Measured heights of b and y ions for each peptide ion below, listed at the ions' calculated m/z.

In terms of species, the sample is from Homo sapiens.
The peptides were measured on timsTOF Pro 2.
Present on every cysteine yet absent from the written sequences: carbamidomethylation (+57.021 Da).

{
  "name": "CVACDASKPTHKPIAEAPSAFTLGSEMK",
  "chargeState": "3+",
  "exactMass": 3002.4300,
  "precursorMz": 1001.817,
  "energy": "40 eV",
  "mass_to_charge": [551.249,678.313,764.270,765.381,888.964,918.940,1070.519,1167.571],
  "int": [34,33,38,34,42,100,38,42],
  "annotation": ["y(5)","b(12)^2","b(7)","y(7)","y(17)^2","b(17)^2","y(10)","y(11)"]
}

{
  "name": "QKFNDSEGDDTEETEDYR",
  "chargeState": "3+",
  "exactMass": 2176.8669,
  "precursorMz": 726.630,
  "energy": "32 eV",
  "mass_to_charge": [317.153,338.182,342.153,406.675,453.209,453.701,471.196,511.215,521.720,568.728,582.252,619.252,633.299,665.258,683.299,683.773,720.331,748.295,773.295,812.342,849.374,906.395,941.385,1021.422,1042.432,1136.449,1237.497,1329.508,1366.539],
  "int": [51,34,17,42,58,32,48,25,47,100,56,39,23,36,60,34,23,48,36,41,27,2,32,30,31,19,20,2,18],
  "annotation": ["b(5)^2","y(2)","y(5)^2","y(6)^2","y(3)","b(8)^2","y(7)^2","b(9)^2","y(8)^2","b(10)^2","y(4)","b(11)^2","b(5)","y(11)^2","y(5)","b(12)^2","b(6)","b(13)^2","y(13)^2","y(6)","b(7)","b(8)","y(7)","b(9)","y(8)","b(10)","b(11)","y(11)","b(12)"]
}

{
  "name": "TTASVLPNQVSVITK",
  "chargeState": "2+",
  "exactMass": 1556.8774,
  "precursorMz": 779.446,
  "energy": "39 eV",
  "mass_to_charge": [248.160,361.172,460.240,460.313,547.345,573.324,646.413,774.472,888.515,985.568,1011.547,1098.652,1284.752,1355.789],
  "int": [52,75,50,50,50,59,71,4,40,100,48,71,31,19],
  "annotation": ["y(2)","b(4)","b(5)","y(4)","y(5)","b(6)","y(6)","y(7)","y(8)","y(9)","b(10)","y(10)","y(12)","y(13)"]
}

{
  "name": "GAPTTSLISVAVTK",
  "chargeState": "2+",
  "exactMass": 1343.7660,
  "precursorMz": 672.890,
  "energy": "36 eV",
  "mass_to_charge": [418.266,428.214,517.334,604.366,628.330,717.451,741.414,830.535,917.567,1018.614,1119.662,1216.715],
  "int": [45,43,40,46,40,48,30,42,24,29,29,100],
  "annotation": ["y(4)","b(5)","y(5)","y(6)","b(7)","y(7)","b(8)","y(8)","y(9)","y(10)","y(11)","y(12)"]
}

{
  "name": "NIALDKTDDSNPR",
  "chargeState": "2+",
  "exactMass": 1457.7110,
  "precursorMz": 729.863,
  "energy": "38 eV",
  "mass_to_charge": [228.134,412.255,588.274,804.348,1160.554],
  "int": [100,29,79,46,35],
  "annotation": ["b(2)","b(4)","y(5)","y(7)","y(10)"]
}